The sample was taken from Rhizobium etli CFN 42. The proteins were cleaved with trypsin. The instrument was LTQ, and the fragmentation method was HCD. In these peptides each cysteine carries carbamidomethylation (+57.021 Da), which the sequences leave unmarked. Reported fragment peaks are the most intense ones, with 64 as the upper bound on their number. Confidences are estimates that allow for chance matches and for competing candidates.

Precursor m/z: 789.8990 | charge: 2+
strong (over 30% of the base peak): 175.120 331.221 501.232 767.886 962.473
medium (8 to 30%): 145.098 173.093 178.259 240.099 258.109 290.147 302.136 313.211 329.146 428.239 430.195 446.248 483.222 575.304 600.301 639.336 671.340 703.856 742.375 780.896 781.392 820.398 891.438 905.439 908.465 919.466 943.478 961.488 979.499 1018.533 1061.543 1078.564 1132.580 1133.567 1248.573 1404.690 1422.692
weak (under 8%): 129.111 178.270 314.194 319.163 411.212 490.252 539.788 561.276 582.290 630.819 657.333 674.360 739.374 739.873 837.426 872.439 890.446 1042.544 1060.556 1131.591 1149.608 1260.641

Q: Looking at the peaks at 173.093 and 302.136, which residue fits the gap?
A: The gap equals 129.043 and corresponds to glutamate (E), which has a residue mass of 129.043.

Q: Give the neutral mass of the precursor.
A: 1577.783 Da, the result of (m/z minus 1.00728) times 2.

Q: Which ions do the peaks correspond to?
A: 331.221 y2; 962.473 y8-NH3; 175.120 y1; 501.232 b5; 639.336 y11(2+); 781.392 precursor-NH3(2+); 446.248 y3; 780.896 precursor-H2O(2+); 703.856 y12(2+); 1061.543 y9-NH3; 891.438 y7-NH3; 313.211 y2-H2O; 600.301 b6; 173.093 b2; 979.499 y8; 742.375 b8; 428.239 y3-H2O; 820.398 y6-NH3; 302.136 b3; 1132.580 y10-NH3; 430.195 b4; 671.340 b7; 961.488 y8-H2O; 908.465 y7; 483.222 b5-H2O; 329.146 int(AEQ); 1404.690 b13; 145.098 a2; 905.439 b9; 258.109 int(EQ); 1248.573 b12; 575.304 y10(2+); 1018.533 b10; 1078.564 y9; 240.099 int(EQ-H2O); 582.290 b6-H2O; 739.873 y13(2+) isotope; 1131.591 y10-H2O; 630.819 y11-NH3(2+); 657.333 y5-NH3; 490.252 y8(2+); 539.788 y9(2+); 1149.608 y10; 739.374 y13(2+); 837.426 y6; 1260.641 y11-NH3; 674.360 y5; 561.276 y4; 1060.556 y9-H2O; 314.194 y2-NH3; 890.446 y7-H2O

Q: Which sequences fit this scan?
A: TAEQAVAAYLDDRR
Certainty: 0.99